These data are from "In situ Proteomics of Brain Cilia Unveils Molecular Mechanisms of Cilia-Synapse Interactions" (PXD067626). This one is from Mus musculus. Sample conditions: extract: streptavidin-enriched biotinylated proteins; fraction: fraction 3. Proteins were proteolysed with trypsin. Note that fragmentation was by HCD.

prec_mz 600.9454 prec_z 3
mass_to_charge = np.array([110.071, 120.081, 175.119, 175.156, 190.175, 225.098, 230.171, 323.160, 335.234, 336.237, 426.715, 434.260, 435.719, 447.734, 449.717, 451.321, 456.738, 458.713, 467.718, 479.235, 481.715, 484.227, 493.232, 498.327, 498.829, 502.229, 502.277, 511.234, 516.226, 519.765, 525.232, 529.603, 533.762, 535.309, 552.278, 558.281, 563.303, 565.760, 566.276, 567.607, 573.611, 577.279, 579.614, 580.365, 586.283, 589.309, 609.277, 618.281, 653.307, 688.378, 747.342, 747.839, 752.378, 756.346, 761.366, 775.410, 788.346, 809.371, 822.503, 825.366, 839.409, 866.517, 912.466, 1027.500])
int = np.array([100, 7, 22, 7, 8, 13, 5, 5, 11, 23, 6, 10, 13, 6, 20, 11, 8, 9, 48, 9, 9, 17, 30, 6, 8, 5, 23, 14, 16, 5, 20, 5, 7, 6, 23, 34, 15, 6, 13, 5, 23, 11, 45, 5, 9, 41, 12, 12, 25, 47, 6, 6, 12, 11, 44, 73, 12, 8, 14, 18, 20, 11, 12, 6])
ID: (tmtpro)-EEM(ox)DHSVSPFM(ox)R (0.99)
Modifications: a TMTpro tag on the N-terminus, oxidation on M3 and oxidation on M11
Molecular formula: C69[13C]7H118N18[15N]2O26S2
Calculated monoisotopic mass: 1799.8143 Da
Matched intensity: 56%
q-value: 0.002
Precursor neutral mass: 1799.814 Da
Order taken from the database: M3-D4, P9-M11
Ion assignments: 110.071 [imm. H], 120.081 [imm. F], 175.119 [y1], 434.260 [b1], 481.715 [b5(2+)], 502.277 [y4-CH4SO], 516.226 [b6-H2O(2+)], 525.232 [b6(2+)], 535.309 [a2], 563.303 [b2], 565.760 [b7-H2O(2+)], 566.276 [y4], 579.614 [precursor-CH4SO(3+)], 589.309 [y5-CH4SO], 609.277 [b8-H2O(2+)], 618.281 [b8(2+)], 653.307 [y5], 688.378 [y6-CH4SO], 752.378 [y6], 761.366 [b4-CH4SO], 775.410 [y7-CH4SO], 825.366 [b4], 839.409 [y7], 912.466 [y8-CH4SO], 1027.500 [y9-CH4SO]